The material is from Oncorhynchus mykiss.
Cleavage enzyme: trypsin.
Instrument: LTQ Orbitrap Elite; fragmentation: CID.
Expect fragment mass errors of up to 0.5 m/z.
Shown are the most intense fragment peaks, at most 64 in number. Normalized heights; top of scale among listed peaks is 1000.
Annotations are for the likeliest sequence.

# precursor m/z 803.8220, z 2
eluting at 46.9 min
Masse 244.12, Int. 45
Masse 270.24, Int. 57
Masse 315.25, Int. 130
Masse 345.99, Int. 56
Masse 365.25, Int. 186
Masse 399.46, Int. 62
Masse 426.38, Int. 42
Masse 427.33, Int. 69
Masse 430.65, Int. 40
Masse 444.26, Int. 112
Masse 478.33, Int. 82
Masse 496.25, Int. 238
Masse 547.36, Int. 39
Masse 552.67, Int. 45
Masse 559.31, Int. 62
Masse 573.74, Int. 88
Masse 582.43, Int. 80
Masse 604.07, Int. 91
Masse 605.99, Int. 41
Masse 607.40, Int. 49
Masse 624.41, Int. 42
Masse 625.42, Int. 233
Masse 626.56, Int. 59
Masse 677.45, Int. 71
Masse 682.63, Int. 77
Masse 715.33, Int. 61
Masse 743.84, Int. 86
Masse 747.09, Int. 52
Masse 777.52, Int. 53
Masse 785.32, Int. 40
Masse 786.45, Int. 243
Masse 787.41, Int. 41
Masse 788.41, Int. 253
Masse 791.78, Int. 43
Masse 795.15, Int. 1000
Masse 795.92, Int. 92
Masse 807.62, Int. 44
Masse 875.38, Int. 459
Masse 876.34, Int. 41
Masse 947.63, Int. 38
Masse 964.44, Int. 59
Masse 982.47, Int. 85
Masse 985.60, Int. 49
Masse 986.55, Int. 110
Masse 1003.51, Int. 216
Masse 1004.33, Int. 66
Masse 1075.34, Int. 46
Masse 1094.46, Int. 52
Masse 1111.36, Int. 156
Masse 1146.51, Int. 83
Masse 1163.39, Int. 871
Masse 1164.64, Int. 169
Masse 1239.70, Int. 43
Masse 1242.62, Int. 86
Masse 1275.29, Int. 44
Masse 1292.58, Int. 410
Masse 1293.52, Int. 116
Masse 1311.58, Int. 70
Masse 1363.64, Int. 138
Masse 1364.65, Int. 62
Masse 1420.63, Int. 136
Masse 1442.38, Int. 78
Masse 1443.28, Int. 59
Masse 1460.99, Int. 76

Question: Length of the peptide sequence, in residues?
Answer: Residues: 13.

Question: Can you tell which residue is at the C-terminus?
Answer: It is lysine (K).

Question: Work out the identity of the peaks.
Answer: [(365.25, "y3 +SMK"), (496.25, "y4 +M"), (625.42, "y5 +E"), (788.41, "y6 +Y"), (875.38, "y7 +S"), (1003.51, "y8 +Q"), (1163.39, "y9 +C[Carbamidomethyl]"), (582.43, "y9++"), (1292.58, "y10 +E"), (1363.64, "y11 +A"), (1420.63, "y12 +G"), (244.12, "b2 +WG"), (315.25, "b3 +A"), (444.26, "b4 +E"), (982.47, "b8"), (1111.36, "b9 +E"), (1242.62, "b10 +M"), (478.33, "y4-H2O"), (607.40, "y5-H2O"), (985.60, "y8-H2O"), (986.55, "y8-NH3"), (1146.51, "y9-NH3"), (426.38, "b4-H2O"), (715.33, "b6-NH3"), (964.44, "b8-H2O"), (1094.46, "b9-NH3"), (1311.58, "b11-H2O"), (795.15, "precursor-H2O++"), (626.56, "y5 isotope"), (876.34, "y7 isotope"), (1004.33, "y8 isotope"), (1293.52, "y10 isotope"), (1364.65, "y11 isotope")]

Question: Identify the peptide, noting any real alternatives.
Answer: WGAEC[Carbamidomethyl]QSYEMSMK [0.99]